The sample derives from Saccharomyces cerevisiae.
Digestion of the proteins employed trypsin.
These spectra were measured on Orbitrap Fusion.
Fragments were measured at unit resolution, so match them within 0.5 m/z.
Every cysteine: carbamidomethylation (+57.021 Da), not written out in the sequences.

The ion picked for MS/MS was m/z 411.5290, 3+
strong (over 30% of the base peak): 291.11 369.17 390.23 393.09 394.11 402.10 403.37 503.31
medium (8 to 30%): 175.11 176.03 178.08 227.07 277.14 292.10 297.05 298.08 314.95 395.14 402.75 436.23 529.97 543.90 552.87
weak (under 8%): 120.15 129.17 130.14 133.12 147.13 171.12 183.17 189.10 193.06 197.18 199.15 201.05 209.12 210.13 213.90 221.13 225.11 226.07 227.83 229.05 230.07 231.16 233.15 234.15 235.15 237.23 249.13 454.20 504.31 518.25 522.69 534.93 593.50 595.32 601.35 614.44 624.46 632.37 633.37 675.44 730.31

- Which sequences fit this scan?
  (fo)-CKHFELGGEK (0.90)

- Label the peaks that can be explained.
  immonium F 120.15, y1 147.13, b1 189.10, y4 390.23, b3-H2O 436.23, b3 454.20, y5 503.31, y5 isotope 504.31, b9²⁺ 543.90, b4 601.35, y6 632.37, y6 isotope 633.37, b5 730.31